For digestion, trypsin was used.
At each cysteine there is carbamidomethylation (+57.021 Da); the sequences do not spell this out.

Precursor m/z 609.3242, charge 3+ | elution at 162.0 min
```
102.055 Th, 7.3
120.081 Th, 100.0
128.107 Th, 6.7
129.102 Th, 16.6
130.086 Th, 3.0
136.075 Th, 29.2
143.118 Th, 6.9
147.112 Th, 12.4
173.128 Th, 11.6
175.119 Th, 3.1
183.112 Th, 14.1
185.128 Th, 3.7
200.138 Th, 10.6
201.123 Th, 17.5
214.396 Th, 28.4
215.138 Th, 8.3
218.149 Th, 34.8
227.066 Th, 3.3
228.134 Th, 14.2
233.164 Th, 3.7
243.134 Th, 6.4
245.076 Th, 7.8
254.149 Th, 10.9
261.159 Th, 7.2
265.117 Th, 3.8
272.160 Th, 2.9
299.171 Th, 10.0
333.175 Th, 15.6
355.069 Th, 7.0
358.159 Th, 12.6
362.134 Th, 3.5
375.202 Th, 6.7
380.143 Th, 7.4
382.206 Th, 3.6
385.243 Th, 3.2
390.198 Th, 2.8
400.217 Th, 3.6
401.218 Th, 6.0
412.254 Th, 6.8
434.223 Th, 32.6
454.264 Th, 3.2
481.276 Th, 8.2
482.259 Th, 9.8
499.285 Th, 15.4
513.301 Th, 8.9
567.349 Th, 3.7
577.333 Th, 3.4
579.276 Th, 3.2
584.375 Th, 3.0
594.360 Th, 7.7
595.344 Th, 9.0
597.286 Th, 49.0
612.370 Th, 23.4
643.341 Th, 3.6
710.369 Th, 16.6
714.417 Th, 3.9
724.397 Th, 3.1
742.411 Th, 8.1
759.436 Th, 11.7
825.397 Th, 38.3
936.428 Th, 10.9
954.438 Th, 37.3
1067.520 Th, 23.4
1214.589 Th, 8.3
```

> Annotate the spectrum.
147.112: y1
218.149: y2
333.175: y3
434.223: y4
597.286: y5
710.369: y6
825.397: y7
954.438: y8
1067.520: y9
1214.589: y10
201.123: b2
272.160: b3
385.243: b4
499.285: b5
612.370: b6
759.436: b7
129.102: y1-18
130.086: y1-17
200.138: y2-18
579.276: y5-18
936.428: y8-18
183.112: b2-18
254.149: b3-18
481.276: b5-18
482.259: b5-17
594.360: b6-18
595.344: b6-17
742.411: b7-17
173.128: a2
584.375: a6
185.128: int(AL)
215.138: int(LE-28)
227.066: int(ED-18)
228.134: int(LN)
233.164: int(LF-28)
243.134: int(LE)
245.076: int(ED)
261.159: int(LF)
265.117: int(YT)
299.171: int(ALN)
358.159: int(LED)
362.134: int(YTD-18)
375.202: int(NLF)
380.143: int(YTD)
390.198: int(FLE)
400.217: int(TALN)
412.254: int(ALNL)
102.055: immonium E
120.081: immonium F
136.075: immonium Y

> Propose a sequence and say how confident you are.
{"VTALNLFLEDLYTDAK": "99%"}

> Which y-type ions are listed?
y1, y2, y3, y4, y5, y6, y7, y8, y9 and y10.

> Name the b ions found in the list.
b2, b3, b4, b5, b6 and b7.